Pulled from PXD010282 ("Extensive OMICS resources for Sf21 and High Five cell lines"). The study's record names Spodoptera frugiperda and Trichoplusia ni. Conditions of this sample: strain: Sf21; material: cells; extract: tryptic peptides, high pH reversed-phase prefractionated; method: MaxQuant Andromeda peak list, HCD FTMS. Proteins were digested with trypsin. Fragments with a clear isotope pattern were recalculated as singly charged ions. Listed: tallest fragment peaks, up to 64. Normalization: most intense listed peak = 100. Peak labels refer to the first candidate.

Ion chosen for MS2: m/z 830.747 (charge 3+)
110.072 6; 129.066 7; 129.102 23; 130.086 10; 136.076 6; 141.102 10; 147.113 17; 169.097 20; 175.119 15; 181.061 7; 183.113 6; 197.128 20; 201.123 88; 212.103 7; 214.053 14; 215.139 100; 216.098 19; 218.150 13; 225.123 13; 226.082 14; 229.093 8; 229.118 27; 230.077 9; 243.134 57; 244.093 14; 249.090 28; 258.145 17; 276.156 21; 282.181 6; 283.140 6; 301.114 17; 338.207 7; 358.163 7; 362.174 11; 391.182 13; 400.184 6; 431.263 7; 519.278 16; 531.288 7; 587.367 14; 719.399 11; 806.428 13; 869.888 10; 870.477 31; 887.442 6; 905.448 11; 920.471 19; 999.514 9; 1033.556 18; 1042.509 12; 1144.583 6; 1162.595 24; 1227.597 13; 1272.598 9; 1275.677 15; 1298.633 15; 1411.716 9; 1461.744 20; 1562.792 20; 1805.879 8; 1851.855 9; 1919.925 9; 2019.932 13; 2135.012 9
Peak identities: 147.113 (y1+ +K), 276.156 (y2+ +E), 391.182 (y3+ +D), 519.278 (y4+ +K), 719.399 (y6+ +SI), 806.428 (y7+ +S), 920.471 (y8+ +N), 1033.556 (y9+ +L), 1162.595 (y10+ +E), 1275.677 (y11+ +I), 1461.744 (y13+ +GE), 1562.792 (y14+ +T), 1805.879 (y16+ +NE), 1919.925 (y17+ +N), 2135.012 (y19+ +SQ), 243.134 (b2+ +EI), 129.102 (y1-H2O+), 130.086 (y1-NH3+), 258.145 (y2-H2O+), 1144.583 (y10-H2O+), 225.123 (b2-H2O+), 338.207 (b3-H2O+), 215.139 (a2+), 183.113 (internal IS-H2O), 201.123 (internal IS), 216.098 (internal SQ), 226.082 (internal NE-H2O), 229.093 (internal NN), 244.093 (internal NE)
Proposed peptides:
- EIISQNNETGEIELNSSIKDEK, very high, 99%
Mods: none; Calculated monoisotopic mass: 2489.2133 Da; Matched intensity: 60%; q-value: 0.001; Measured neutral mass: 2489.219 Da; Residues the ladder does not order: E1-I2, S4-Q5, N7-E8, G10-E11, S17-I18